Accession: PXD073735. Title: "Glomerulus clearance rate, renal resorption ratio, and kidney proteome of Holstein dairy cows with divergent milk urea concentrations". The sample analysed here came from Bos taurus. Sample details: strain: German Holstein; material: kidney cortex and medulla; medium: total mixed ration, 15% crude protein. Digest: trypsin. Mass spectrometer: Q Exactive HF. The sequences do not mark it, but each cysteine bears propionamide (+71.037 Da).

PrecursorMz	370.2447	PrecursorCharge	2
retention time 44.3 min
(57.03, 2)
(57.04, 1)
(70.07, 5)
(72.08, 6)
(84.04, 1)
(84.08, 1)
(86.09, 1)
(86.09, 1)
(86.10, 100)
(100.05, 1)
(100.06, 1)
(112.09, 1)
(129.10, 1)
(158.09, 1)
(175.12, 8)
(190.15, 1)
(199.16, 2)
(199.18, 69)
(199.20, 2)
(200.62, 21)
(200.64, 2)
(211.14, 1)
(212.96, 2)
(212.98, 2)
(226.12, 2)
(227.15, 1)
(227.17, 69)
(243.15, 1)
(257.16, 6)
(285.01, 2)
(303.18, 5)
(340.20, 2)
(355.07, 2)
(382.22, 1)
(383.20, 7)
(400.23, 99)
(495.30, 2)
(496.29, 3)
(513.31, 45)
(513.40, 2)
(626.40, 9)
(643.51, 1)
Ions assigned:
ion	m/z
imm P	70.07
imm L/I	86.10
imm R-NH3	112.09
y1-NH3	158.09
y1	175.12
a2	199.18
y4(2+)	200.62
internal LP	211.14
internal PGA	226.12
b2	227.17
y5(2+)	257.16
y3	303.18
y4-H2O	382.22
y4-NH3	383.20
y4	400.23
y5-NH3	496.29
y5	513.31
y6	626.40
Possible identities:
* LLLPGAR (confidence 95%)
Modifications: none
Intensity explained: 92%
From protein: Catechol O-methyltransferase (COMT, A7MBI7)
Species: Bos taurus
Observed mass: 738.475 Da
Residues the ladder does not order: G5-A6